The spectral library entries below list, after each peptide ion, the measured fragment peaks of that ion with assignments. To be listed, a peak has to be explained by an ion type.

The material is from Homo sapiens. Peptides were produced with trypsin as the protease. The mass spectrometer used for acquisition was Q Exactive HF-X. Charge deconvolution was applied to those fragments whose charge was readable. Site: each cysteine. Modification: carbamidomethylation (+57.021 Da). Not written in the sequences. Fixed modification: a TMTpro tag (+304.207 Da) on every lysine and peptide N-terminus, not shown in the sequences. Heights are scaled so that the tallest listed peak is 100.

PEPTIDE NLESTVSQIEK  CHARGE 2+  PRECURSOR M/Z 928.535
305.214 63 tag ion
391.262 9 a1
419.258 64 b1
451.321 100 y1
504.347 16 a2
532.342 39 b2
546.322 16 y7-17^2+
562.352 8 y2-18
580.364 62 y2
633.391 11 a3
661.385 63 b3
693.448 39 y3
720.421 5 a4
730.405 4 b4-18
748.417 30 b4
804.483 7 y4-17
821.505 15 y4
831.454 25 b5-18
849.464 56 b5
908.539 64 y5
919.535 9 precursor-18^2+
920.029 12 precursor-17^2+
920.537 18 a6
930.522 26 b6-18
948.533 48 b6
1007.612 18 y6
1017.554 12 b7-18
1035.566 30 b7
1108.655 15 y7
1135.627 10 a8
1145.614 32 b8-18
1163.625 39 b8
1195.687 30 y8
1276.708 30 b9
1324.730 11 y9
1405.752 24 b10
1437.805 7 y10
Estimated probability: 99%

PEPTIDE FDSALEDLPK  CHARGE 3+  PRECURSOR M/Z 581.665
120.081 3 F immonium
141.066 1 int. SA-18
159.076 2 int. SA
183.149 5 int. LP-28
211.144 3 int. LP
215.139 3 int. LE-28
227.066 5 int. ED-18
243.134 7 int. LE
245.077 4 int. ED
256.093 2 int. DSA-18
274.103 1 int. DSA
305.214 11 tag ion
358.161 7 int. LED
424.289 2 a1
451.320 27 y1
452.284 6 b1
548.373 100 y2
567.310 15 b2
636.332 12 b3-18
654.343 22 b3
661.457 1 y3
697.385 11 a4
707.369 8 b4-18
725.380 63 b4
776.484 2 y4
838.464 15 b5
967.506 1 b6
Estimated probability: 99%

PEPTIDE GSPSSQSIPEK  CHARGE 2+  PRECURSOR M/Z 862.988
254.114 1 int. SPS-18
272.124 1 int. SPS
305.214 11 tag ion
362.236 10 b1
400.183 3 int. PSSQ
421.273 6 a2
431.258 1 b2-18
449.268 20 b2
451.321 41 y1
487.216 2 int. PSSQS
580.363 3 y2
605.359 2 a4
615.343 1 b4-18
633.354 6 b4
659.407 1 y3-18
677.417 100 y3
702.375 2 b5-18
720.386 7 b5
790.500 7 y4
820.450 3 a6
830.433 4 b6-18
848.444 15 b6
877.533 5 y5
907.482 7 a7
917.467 15 b7-18
935.477 36 b7
988.565 1 y6-17
1005.592 1 y6
1020.566 14 a8
1030.551 14 b8-18
1048.561 27 b8
1092.625 2 y7
1274.660 2 b10
1276.709 5 y9
Estimated probability: 99%

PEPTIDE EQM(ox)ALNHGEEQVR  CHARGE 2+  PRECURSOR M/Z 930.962
110.072 20 H immonium
175.119 62 y1
274.188 14 y2
305.215 31 tag ion
402.246 36 y3
406.264 26 a1
434.258 100 b1
531.289 37 y4
534.321 34 a2
562.319 34 b2
665.822 26 b9^2+
716.392 44 b4-64
717.354 43 y6
762.373 28 b4-18
854.411 53 y7
943.517 38 b6-64
968.457 46 y8
1081.539 48 y9
1152.575 44 y10
1235.611 57 y11-64
1363.669 55 y12-64
1860.932 100 precursor
Estimated probability: 99%

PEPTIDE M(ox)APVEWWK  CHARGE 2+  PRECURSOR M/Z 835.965
159.092 15 W immonium
305.214 46 tag ion
326.171 15 int. PVE
397.209 5 int. APVE
451.320 100 y1
452.250 37 b1
459.289 58 b2-64
495.293 8 a2
512.251 10 int. PVEW
523.287 32 b2
637.400 60 y2
655.411 21 b4-64
691.415 8 a4
719.406 10 b4
784.454 53 b5-64
823.479 51 y3
848.451 19 b5
934.511 5 y4-18
952.521 30 y4
970.534 26 b6-64
1034.531 10 b6
1148.644 55 y6
1156.609 13 b7-64
Estimated probability: 99%